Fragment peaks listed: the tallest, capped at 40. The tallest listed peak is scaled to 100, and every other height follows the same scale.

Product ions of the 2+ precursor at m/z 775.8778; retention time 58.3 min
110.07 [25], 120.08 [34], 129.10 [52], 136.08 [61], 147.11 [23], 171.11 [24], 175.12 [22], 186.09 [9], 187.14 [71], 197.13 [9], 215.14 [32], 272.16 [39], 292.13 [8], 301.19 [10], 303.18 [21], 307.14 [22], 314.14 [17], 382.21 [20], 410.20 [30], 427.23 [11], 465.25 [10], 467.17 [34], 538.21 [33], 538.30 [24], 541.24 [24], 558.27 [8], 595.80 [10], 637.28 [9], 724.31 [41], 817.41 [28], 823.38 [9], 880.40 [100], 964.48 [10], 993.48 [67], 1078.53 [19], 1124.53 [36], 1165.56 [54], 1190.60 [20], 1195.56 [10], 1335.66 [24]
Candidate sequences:
#1 LGANAMLGVSVAC(+57.02)C(+57.02)K: 99%
Chemical formula: C63H111N19O20S3
Calculated monoisotopic mass: 1549.7415 Da
Error: -0.3 ppm
Bonds covered: 12 of 14
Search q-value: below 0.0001
Source protein: Enolase (A0A7M7H5E7)
Organism: Nasonia vitripennis
Peak identities: 129.10 y1-H2O | 147.11 y1 | 171.11 b2 | 186.09 int AN | 307.14 y2 | 314.14 int GANA | 410.20 b5-NH3 | 427.23 b5 | 467.17 y3 | 538.21 y4 | 541.24 b6-NH3 | 558.27 b6 | 637.28 y5 | 724.31 y6 | 823.38 y7 | 880.40 y8 | 993.48 y9 | 1124.53 y10 | 1195.56 y11

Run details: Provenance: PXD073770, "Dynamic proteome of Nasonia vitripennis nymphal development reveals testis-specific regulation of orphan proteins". Source organism: Nasonia vitripennis. The proteins underwent trypsin digestion. Instrument = Q Exactive HF.